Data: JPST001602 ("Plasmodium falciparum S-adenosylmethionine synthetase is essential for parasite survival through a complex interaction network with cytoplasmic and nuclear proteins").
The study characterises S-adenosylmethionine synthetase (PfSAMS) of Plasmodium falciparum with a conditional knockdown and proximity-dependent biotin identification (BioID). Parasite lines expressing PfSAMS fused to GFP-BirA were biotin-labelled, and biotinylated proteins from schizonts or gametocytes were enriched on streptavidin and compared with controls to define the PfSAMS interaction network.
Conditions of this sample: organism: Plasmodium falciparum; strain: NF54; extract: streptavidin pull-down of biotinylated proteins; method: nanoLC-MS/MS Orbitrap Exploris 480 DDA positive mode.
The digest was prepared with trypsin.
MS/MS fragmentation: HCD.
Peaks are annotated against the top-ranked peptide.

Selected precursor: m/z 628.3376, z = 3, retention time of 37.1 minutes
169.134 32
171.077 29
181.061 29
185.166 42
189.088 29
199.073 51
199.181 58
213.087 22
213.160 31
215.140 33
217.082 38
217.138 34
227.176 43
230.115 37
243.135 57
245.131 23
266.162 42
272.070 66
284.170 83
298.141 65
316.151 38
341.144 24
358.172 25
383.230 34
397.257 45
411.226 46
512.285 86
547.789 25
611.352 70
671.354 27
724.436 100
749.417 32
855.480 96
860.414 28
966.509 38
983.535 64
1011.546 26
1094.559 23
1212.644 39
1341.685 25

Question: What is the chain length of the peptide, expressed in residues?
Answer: 16 residues long.

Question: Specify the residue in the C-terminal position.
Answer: Lysine (K).

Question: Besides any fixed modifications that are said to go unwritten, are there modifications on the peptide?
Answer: None.

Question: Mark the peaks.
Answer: 284.170 is y2 +HK | 397.257 is y3 +I | 512.285 is y4 +D | 611.352 is y5 +V | 724.436 is y6 +L | 855.480 is y7 +M | 983.535 is y8 +Q | 1212.644 is y10 +TQ | 1341.685 is y11 +E | 217.082 is b2 +ES | 316.151 is b3 +V | 266.162 is y2-H2O | 966.509 is y8-NH3 | 1094.559 is y9-NH3 | 547.789 is y9-NH3++ | 199.073 is b2-H2O | 298.141 is b3-H2O | 411.226 is b4-H2O | 189.088 is a2 | 185.166 is int(VL-CO) | 199.181 is int(LL-CO) | 213.160 is int(VL) | 215.140 is int(LE-CO) | 217.138 is int(ML-CO) | 227.176 is int(LL) | 230.115 is int(TQ) | 243.135 is int(LE) | 245.131 is int(ML) | 358.172 is int(TQQ)

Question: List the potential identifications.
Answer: ESVLLETQQMLVDIHK [99%]

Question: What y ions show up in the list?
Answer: y2, y3, y4, y5, y6, y7, y8, y10 and y11.

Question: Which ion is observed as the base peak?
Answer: Peak at m/z 724.436, assigned y6: the last 6 residues (LVDIHK), charge 1+.

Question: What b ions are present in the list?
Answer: b2 and b3.

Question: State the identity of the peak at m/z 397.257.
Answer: At m/z 397.257: y3, corresponding to the last 3 residues (IHK), charge 1+.